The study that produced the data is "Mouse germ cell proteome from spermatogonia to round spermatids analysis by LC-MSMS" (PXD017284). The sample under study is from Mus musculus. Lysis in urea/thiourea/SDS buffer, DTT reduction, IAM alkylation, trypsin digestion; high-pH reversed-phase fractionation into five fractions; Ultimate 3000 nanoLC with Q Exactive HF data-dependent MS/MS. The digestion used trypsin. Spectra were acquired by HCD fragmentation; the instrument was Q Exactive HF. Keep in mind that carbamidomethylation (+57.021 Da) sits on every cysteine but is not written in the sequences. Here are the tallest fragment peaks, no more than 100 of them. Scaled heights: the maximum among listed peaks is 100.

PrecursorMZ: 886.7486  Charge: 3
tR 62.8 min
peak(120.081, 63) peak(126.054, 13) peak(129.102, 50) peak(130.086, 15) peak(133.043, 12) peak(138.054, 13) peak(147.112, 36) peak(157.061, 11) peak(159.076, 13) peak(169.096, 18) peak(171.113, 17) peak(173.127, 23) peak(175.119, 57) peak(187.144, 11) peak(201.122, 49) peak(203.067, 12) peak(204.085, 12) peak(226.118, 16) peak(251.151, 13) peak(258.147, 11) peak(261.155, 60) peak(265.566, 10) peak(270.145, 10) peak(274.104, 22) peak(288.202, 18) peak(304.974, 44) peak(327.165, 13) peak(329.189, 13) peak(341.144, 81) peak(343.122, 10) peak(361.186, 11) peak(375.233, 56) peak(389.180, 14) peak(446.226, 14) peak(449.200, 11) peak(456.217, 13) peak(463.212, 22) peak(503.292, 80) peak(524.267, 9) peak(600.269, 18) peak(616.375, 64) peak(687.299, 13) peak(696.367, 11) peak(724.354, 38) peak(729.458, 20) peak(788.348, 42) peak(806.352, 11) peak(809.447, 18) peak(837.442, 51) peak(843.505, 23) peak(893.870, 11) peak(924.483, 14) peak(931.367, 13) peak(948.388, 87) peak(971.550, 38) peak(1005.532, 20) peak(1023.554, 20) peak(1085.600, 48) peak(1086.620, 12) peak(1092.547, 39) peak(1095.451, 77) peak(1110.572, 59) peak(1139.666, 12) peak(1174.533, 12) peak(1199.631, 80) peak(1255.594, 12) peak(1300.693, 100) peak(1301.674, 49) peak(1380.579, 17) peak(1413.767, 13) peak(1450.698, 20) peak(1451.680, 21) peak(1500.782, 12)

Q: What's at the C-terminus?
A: K (lysine).

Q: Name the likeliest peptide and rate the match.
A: {"LGSSIEHISVSPAGDLFCTSHSDNK": "99%"}

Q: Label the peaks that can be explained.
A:
  147.112 y1
  261.155 y2
  463.212 y4
  600.269 y5
  687.299 y6
  788.348 y7
  948.388 y8
  1095.451 y9
  1380.579 y12
  171.113 b2
  258.147 b3
  724.354 b7
  837.442 b8
  924.483 b9
  1023.554 b10
  1110.572 b11
  1450.698 b15
  129.102 y1-H2O
  130.086 y1-NH3
  931.367 y8-NH3
  327.165 b4-H2O
  1005.532 b10-H2O
  1092.547 b11-H2O
  696.367 a7
  809.447 a8
  226.118 internal PAG
  341.144 internal PAGD
  120.081 imm. F
  133.043 imm. C(cam)

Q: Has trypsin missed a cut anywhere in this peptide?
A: It has none.

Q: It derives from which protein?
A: WD repeat-containing protein 75 (Wdr75, Q3U821), residues 288 to 312.

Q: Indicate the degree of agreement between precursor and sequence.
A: The calculated value is m/z 886.7537, and the resulting error is -5.7 ppm.